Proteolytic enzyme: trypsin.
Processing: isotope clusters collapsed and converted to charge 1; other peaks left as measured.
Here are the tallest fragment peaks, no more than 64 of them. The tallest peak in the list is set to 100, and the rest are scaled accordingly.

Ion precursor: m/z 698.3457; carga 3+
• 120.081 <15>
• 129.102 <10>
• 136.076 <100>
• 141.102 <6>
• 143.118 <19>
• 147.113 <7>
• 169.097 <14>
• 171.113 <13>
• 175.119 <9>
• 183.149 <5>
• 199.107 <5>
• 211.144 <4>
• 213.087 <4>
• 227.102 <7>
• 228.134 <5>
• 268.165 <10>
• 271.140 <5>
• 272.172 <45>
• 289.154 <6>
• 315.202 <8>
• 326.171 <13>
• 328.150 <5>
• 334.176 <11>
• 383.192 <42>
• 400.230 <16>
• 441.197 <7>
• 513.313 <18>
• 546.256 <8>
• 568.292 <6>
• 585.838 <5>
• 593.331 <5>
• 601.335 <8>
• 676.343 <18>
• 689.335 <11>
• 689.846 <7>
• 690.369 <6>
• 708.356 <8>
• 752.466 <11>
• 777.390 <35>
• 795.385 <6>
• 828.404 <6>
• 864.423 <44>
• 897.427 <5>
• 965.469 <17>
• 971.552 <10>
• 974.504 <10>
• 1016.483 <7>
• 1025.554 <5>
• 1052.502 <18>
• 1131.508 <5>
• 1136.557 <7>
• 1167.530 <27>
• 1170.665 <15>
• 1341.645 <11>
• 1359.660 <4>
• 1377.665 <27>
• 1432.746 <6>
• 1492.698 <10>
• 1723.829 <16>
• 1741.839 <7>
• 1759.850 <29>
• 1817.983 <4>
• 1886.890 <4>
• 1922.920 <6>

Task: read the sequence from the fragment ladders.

Neutral precursor mass: 2092.015 Da, from m/z 698.3457 at charge 3+.

We read the y series from the C-terminus, starting from water plus a proton (19.018):
y1 175.119: +156.101 = R
y2 272.172: +97.053 = P
y3 400.230: +128.058 = Q
y4 513.313: +113.083 = L/I
y5 676.343: +163.030 = M(+31.99)
y6 777.390: +101.047 = T
y7 864.423: +87.033 = S
y8 965.469: +101.046 = T
y9 1052.502: +87.033 = S
y10 1167.530: +115.028 = D
y12 1377.665: +210.135 = a gap that could be L/I + P
y13 1492.698: +115.033 = D
y? 1759.850: +267.152 = a gap that this step does not resolve
y? 1922.920: +163.070 = Y
Subtracting the last y ion from MH+: 170.10 = a gap that could be A + V, or G + L/I

b series read N-terminus first; origin at a proton (1.007):
b2 171.113: +170.106 = a gap that could be A + V, or G + L/I
b3 334.176: +163.063 = Y
b? 601.335: +267.159 = a gap that this step does not resolve

That gives (170.106 Da)Y(267.159 Da)D(210.135 Da)DSTSTM[Dioxidation]LQPR; these steps do not settle the rest. Mass does not tell L from I, so L stands for either.

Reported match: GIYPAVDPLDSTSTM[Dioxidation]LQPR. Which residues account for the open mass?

170.106: GI, 170.106 by calculation
267.159: PAV, 267.158 by calculation
210.135: PL, 210.137 by calculation
The whole peptide comes to 2092.015 Da, against 2092.015 measured.

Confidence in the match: high, 90%
Fragment matches:
y1 +R 175.119
y2 +P 272.172
y3 +Q 400.230
y4 +L 513.313
y5 +M[Dioxidation] 676.343
y6 +T 777.390
y7 +S 864.423
y8 +T 965.469
y9 +S 1052.502
y10 +D 1167.530
y12 +PL 1377.665
y12^2 689.335
y13 +D 1492.698
y16 +PAV 1759.850
y17 +Y 1922.920
b2 +GI 171.113
b3 +Y 334.176
b6 +PAV 601.335
y12-H2O 1359.660
y16-H2O 1741.839
a2 143.118
int. PA-CO 141.102
int. PA 169.097
int. PL-CO 183.149
int. PL 211.144
int. DP 213.087
int. PAV 268.165
int. DPL 326.171
int. PAVD 383.192
int. DPLD 441.197
int. PAVDPL 593.331
Imm-Y 136.076